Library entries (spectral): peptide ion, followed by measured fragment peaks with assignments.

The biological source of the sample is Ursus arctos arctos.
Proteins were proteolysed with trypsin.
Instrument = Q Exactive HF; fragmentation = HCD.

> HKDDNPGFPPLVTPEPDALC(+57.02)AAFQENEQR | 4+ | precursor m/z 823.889
#1 227.102 <11> int(PE)
#2 249.123 <10>
#3 284.124 <20> int(PDA)
#4 303.113 <10> int(C(+57.02)AA)
#5 303.177 <21> y2
#6 308.197 <11> int(PPL)
#7 373.150 <12>
#8 407.265 <17> int(PPLV)
#9 432.221 <9> y3
#10 439.181 <8> int(PEPD)
#11 447.691 <9> b8-NH3++
#12 456.204 <12> b8++
#13 508.313 <16> int(PPLVT)
#14 510.218 <10> int(PEPDA)
#15 546.264 <25> y4
#16 573.288 <15>
#17 610.255 <9> b5
#18 659.334 <11> b12++
#19 675.305 <44> y5
#20 709.857 <16> b13++
#21 734.409 <21>
#22 774.341 <8>
#23 786.339 <16> y6-NH3
#24 803.364 <52> y6
#25 893.388 <9> b8-H2O
#26 894.380 <12> b8-NH3
#27 911.401 <100> b8
#28 929.443 <9>
#29 933.411 <8> y7-NH3
#30 946.488 <16>
#31 950.434 <74> y7
#32 964.465 <21> b18++
#33 1017.526 <23>
#34 1021.010 <10> b19++
#35 1021.477 <60> y8
#36 1092.507 <38> y9
#37 1130.608 <15>
#38 1252.537 <33> y10
#39 1317.655 <11> b12
#40 1418.702 <13> b13
Posterior probability: 99%

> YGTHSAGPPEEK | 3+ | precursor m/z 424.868
#1 91.055 <9>
#2 110.072 <61> immonium H
#3 119.050 <12>
#4 129.103 <65> y1-H2O
#5 130.087 <13> y1-NH3
#6 136.076 <100> immonium Y
#7 147.044 <12>
#8 147.113 <23> y1
#9 175.119 <18>
#10 210.174 <14>
#11 223.108 <19>
#12 227.103 <11> int(PE)
#13 240.135 <13>
#14 251.154 <11>
#15 258.145 <15> y2-H2O
#16 275.207 <13>
#17 276.156 <11> y2
#18 288.203 <8>
#19 301.129 <9>
#20 417.233 <7>
#21 431.180 <16>
#22 432.202 <7>
#23 476.225 <11> y9++
#24 501.303 <32>
#25 502.250 <20> y4
#26 508.796 <8>
#27 511.226 <9>
#28 556.221 <10>
#29 569.264 <7>
#30 599.309 <12> y5
#31 617.292 <17>
#32 639.249 <14>
#33 656.328 <15> y6
#34 657.255 <24>
#35 674.291 <12> b7
#36 675.278 <14>
#37 722.388 <13>
#38 727.359 <8> y7
#39 814.395 <14> y8
#40 860.330 <7>
Posterior probability: 99%

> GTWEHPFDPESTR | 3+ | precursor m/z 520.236
#1 110.072 <43> immonium H
#2 113.071 <14>
#3 120.081 <4> immonium F
#4 131.082 <24> a2
#5 132.081 <4>
#6 136.076 <6>
#7 159.077 <13> b2
#8 159.092 <28> immonium W
#9 170.060 <6>
#10 175.119 <11> y1
#11 187.144 <7>
#12 217.134 <8>
#13 221.104 <5>
#14 235.119 <6> int(HP)
#15 249.098 <12> int(EH-H2O)
#16 267.109 <15> int(EH)
#17 295.151 <14> y5++
#18 360.156 <12> int(PFD)
#19 363.199 <25> y3
#20 435.177 <5> int(WEH-H2O)
#21 436.163 <4>
#22 453.188 <20> int(WEH)
#23 474.233 <4> y4-H2O
#24 474.725 <7> y8++
#25 479.205 <4>
#26 492.242 <15> y4
#27 497.214 <5> int(HPFD)
#28 534.249 <12> y9-H2O++
#29 543.254 <5> y9++
#30 565.253 <4>
#31 572.271 <4> y5-NH3
#32 589.295 <100> y5
#33 593.248 <4> b5-H2O
#34 700.327 <6>
#35 704.322 <10> y6
#36 795.308 <5>
#37 812.338 <6>
#38 813.426 <5>
#39 851.391 <8> y7
#40 948.443 <45> y8
Posterior probability: 99%

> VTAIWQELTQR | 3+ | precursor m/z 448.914
#1 101.071 <18> immonium Q
#2 102.055 <25> immonium E
#3 128.107 <22>
#4 129.102 <26>
#5 130.065 <48>
#6 157.133 <38> int(AI-CO)
#7 159.091 <79> immonium W
#8 159.112 <34>
#9 170.060 <22>
#10 173.092 <16> int(TA)
#11 173.128 <80> a2
#12 175.119 <38> y1
#13 183.113 <27> b2-H2O
#14 185.129 <29> int(AI)
#15 187.107 <24>
#16 199.180 <37>
#17 201.123 <77> b2
#18 227.175 <21>
#19 254.150 <68> b3-H2O
#20 272.160 <30> b3
#21 303.177 <21> y2
#22 314.208 <20>
#23 315.146 <16> int(WQ)
#24 357.249 <24> a4
#25 385.244 <28> b4
#26 404.225 <100> y3
#27 447.291 <16>
#28 466.755 <17>
#29 517.309 <90> y4
#30 576.336 <20>
#31 628.342 <20> y5-H2O
#32 646.351 <90> y5
#33 691.362 <51>
#34 757.388 <34> y6-NH3
#35 774.413 <27> y6
#36 790.431 <39>
#37 861.467 <50>
#38 932.505 <69>
#39 960.496 <15> y7
#40 1045.591 <18>
Posterior probability: 99%

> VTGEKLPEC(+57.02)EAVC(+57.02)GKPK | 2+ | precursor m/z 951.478
#1 186.124 <4> int(GK)
#2 201.123 <5> b2
#3 226.155 <3> y2-H2O
#4 240.134 <8> b3-H2O
#5 244.165 <14> y2
#6 288.119 <4> int(TGE)
#7 315.166 <3> int(GEK)
#8 346.154 <9> int(C(+57.02)GK)
#9 359.192 <5> a4
#10 387.187 <12> b4
#11 416.214 <4> int(TGEK)
#12 428.251 <4> int(GEKL)
#13 429.283 <3> y4
#14 511.288 <3>
#15 515.283 <11> b5
#16 529.298 <6>
#17 587.213 <4> int(PEC(+57.02)EA)
#18 589.313 <9> y5
#19 600.371 <8> a6
#20 610.356 <20> b6-H2O
#21 628.367 <46> b6
#22 637.798 <4> y11++
#23 686.281 <7> int(PEC(+57.02)EAV)
#24 688.382 <3> y6
#25 758.387 <5> y13++
#26 759.418 <5> y7
#27 846.311 <3>
#28 851.419 <4> y15++
#29 901.943 <4> y16++
#30 942.475 <5> p-H2O++
#31 1031.429 <22>
#32 1048.491 <6> y9
#33 1144.516 <5>
#34 1214.570 <3> b11
#35 1256.574 <3> y11-H2O
#36 1274.587 <100> y11
#37 1313.641 <6> b12
#38 1387.671 <19> y12
#39 1515.773 <4> y13
#40 1658.786 <6> b15
Posterior probability: 99%